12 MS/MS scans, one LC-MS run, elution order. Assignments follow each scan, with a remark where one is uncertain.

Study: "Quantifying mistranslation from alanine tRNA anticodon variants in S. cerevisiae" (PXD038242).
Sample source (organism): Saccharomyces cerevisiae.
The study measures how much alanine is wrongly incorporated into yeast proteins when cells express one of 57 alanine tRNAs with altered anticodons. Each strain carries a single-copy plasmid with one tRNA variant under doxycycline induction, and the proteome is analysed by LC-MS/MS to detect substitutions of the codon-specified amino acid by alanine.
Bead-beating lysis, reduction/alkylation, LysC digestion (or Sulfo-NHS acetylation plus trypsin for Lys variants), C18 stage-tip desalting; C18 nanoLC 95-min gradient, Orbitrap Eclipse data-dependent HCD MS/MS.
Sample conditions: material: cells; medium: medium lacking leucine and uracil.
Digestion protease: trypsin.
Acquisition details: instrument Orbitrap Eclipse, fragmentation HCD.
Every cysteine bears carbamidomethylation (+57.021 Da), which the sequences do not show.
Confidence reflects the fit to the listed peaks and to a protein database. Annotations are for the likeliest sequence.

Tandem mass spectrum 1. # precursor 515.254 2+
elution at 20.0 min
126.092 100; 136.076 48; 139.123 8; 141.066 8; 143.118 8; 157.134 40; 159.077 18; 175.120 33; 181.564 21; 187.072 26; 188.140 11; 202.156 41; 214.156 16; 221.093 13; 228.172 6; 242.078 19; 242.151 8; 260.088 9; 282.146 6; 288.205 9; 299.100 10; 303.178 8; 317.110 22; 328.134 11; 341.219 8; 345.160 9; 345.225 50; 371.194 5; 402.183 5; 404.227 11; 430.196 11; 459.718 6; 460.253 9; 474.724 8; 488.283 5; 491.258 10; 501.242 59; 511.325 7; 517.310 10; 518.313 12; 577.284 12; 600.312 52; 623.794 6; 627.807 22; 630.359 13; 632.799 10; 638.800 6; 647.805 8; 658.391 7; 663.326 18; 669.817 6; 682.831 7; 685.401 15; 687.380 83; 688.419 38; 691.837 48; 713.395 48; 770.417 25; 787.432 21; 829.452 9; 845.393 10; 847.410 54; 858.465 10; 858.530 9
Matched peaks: none
Ranking: no reliable match

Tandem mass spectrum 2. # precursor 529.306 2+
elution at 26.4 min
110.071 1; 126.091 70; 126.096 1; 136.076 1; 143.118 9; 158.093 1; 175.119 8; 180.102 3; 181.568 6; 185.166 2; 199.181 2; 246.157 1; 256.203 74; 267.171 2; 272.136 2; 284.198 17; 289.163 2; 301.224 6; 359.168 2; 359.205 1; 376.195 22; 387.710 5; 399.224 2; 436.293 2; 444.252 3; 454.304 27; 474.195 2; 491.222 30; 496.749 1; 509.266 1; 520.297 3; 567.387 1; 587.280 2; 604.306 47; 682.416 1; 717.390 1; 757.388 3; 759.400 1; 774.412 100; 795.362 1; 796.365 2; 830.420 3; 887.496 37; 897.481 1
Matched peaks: none
Ranking: no confident match

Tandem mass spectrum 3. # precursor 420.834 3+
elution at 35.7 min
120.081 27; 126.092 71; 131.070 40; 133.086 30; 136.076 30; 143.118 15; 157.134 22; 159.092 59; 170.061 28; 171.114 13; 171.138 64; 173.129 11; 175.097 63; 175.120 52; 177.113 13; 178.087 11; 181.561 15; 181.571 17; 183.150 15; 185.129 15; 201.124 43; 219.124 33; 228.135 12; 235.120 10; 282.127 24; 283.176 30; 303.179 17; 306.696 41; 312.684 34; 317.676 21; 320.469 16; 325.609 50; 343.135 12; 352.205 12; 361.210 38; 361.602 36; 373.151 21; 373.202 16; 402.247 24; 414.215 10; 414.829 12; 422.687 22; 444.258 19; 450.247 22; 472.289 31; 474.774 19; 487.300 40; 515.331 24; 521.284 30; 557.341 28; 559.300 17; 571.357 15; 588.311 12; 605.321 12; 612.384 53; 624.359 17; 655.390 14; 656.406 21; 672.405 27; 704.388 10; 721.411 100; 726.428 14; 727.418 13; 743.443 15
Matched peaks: none
Ranking: no reliable match

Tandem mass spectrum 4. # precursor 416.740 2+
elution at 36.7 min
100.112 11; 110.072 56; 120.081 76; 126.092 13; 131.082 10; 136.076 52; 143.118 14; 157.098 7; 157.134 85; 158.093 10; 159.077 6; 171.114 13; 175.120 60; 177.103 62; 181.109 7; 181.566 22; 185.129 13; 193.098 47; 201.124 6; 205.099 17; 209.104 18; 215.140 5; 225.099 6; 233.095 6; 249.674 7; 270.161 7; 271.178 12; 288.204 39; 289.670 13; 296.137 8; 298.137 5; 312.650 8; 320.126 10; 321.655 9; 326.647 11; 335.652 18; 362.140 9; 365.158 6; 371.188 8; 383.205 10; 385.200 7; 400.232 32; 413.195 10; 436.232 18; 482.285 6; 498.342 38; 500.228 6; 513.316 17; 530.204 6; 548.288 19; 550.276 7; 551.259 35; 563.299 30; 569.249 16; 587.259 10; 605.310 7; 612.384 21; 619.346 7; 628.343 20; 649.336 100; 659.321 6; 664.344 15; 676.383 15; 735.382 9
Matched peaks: y_1 175.120 | y_2 288.204 | y_4 498.342 | y_4^2+ 249.674 | y_5 612.384 | y_1-17 158.093 | y_2-17 271.178 | a_2 193.098 | imm(Y) 136.076
Ranking:
- GYNPLIR: leaning, 75%
- something unlisted: doubtful, 25%

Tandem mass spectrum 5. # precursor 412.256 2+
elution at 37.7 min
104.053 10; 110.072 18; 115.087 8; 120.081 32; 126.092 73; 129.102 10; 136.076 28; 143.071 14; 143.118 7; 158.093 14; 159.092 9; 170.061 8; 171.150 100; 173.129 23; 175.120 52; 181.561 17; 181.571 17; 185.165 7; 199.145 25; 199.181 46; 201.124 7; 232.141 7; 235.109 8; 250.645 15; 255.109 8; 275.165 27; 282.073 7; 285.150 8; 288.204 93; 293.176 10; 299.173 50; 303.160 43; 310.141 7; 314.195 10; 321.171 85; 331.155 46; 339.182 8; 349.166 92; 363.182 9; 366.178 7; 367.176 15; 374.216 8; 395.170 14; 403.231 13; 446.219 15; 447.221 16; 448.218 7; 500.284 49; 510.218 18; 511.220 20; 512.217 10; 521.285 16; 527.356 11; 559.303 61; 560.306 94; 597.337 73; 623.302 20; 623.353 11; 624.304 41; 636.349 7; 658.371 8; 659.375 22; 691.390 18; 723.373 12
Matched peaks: y_1 175.120 | y_2 288.204 | y_3 403.231 | y_4 500.284 | y_4^2+ 250.645 | y_5 597.337 | y_5^2+ 299.173 | y_1-17 158.093 | a_2 199.181 | internal-PPD 310.141
Ranking:
- IIPPDIR: fairly confident, 90%

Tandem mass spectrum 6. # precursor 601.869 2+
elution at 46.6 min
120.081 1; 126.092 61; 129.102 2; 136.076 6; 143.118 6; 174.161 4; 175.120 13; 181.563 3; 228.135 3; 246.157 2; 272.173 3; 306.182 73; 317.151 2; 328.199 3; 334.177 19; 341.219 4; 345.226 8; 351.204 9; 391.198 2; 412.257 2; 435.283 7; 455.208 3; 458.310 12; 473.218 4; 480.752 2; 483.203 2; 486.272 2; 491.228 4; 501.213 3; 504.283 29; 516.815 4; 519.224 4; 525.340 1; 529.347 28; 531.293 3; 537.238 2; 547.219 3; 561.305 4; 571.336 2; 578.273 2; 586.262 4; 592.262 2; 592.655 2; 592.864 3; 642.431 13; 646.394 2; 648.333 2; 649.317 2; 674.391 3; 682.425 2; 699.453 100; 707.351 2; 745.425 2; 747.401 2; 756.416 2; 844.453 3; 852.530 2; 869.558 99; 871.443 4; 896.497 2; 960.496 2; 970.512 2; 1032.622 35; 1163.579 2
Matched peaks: none
Ranking: no reliable match

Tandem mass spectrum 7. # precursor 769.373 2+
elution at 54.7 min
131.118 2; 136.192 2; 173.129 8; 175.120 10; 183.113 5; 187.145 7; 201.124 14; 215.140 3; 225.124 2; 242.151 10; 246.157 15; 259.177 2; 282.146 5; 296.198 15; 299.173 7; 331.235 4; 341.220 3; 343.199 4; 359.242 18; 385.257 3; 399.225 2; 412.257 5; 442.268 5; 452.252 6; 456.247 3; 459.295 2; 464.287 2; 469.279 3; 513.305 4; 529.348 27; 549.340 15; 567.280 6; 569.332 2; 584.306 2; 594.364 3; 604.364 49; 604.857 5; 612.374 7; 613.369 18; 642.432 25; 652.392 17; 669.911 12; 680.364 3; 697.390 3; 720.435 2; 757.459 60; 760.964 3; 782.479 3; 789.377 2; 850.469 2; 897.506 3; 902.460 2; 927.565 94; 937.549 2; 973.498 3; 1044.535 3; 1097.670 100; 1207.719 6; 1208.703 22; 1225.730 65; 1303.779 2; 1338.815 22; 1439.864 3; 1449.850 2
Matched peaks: none
Ranking: unidentified

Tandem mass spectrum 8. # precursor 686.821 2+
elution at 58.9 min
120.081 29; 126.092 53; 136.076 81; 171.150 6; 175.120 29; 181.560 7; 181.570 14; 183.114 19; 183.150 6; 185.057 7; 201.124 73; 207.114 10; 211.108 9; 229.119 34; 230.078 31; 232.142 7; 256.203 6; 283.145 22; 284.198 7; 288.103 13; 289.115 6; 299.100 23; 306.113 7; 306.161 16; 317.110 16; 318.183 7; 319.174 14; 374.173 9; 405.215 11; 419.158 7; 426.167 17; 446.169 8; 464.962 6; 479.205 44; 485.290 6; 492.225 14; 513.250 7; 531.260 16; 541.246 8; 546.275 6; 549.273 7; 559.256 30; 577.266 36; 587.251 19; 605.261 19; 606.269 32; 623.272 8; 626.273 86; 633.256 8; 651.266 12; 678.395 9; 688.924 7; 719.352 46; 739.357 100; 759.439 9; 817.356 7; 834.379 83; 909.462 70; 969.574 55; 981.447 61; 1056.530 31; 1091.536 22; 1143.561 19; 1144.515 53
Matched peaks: y_1 175.120 | y_2 232.142 | y_3 319.174 | y_4 479.205 | y_5 626.273 | y_6 739.357 | y_7 909.462 | y_8 1056.530 | y_9 1143.561 | b_2 230.078 | b_3 317.110 | b_3-18 299.100 | b_4-18 446.169 | a_3 289.115 | internal-SFK[Acetyl] 405.215 | imm(F) 120.081 | imm(K(ac)-17) 126.092
Ranking:
- DNSFK[Acetyl]LFCSGR: confident, 99%

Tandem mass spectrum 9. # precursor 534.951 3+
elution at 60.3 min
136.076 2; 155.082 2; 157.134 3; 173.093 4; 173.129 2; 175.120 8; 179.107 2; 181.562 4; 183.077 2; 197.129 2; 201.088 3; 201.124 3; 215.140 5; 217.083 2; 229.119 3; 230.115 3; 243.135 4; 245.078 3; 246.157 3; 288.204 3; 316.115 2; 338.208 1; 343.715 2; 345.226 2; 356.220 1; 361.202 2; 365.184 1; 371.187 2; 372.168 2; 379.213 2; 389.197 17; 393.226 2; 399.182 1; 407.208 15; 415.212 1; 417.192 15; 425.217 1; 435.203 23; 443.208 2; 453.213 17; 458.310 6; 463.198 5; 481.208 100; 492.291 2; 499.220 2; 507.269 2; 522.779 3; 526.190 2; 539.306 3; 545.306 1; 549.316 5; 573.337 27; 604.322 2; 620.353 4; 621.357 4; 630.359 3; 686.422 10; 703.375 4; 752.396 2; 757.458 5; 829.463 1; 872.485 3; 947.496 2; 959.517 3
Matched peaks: none
Ranking: no reliable match

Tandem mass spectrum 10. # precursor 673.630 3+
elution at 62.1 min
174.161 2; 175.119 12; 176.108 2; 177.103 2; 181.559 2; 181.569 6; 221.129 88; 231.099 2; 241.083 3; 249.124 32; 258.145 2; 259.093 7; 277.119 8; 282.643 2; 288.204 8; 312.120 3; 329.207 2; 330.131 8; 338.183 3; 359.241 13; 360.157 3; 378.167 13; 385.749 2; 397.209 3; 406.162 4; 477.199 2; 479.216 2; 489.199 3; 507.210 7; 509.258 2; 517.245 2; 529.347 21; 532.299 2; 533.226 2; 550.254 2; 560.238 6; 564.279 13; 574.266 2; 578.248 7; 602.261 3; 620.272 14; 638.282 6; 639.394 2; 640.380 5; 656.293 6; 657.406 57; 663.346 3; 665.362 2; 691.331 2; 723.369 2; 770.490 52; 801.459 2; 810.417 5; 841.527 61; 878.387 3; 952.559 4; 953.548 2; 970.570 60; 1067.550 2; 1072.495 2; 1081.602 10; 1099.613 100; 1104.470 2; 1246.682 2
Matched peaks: none
Ranking: not identified

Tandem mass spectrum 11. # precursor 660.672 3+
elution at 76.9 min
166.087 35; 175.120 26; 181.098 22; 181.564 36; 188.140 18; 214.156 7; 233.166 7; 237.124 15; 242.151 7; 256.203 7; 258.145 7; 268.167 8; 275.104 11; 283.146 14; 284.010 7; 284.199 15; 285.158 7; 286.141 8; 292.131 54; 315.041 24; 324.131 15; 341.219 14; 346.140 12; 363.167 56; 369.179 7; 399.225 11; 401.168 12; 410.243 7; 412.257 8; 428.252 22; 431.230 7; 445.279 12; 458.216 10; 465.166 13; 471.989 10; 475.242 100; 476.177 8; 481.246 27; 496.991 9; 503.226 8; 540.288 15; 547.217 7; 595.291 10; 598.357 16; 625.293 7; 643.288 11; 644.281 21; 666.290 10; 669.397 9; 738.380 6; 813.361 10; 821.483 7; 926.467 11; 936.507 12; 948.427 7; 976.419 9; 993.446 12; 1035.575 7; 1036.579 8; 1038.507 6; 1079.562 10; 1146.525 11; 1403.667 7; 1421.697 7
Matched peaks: none
Ranking: unidentified

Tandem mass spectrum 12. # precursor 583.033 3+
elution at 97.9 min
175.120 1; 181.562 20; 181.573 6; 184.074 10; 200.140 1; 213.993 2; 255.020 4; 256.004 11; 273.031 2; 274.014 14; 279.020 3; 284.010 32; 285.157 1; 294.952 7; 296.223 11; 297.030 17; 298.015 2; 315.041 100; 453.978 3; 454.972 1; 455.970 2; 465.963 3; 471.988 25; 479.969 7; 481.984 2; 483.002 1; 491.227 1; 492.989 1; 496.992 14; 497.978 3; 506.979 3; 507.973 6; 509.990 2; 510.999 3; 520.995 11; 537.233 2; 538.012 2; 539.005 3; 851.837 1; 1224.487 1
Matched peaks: none
Ranking: none found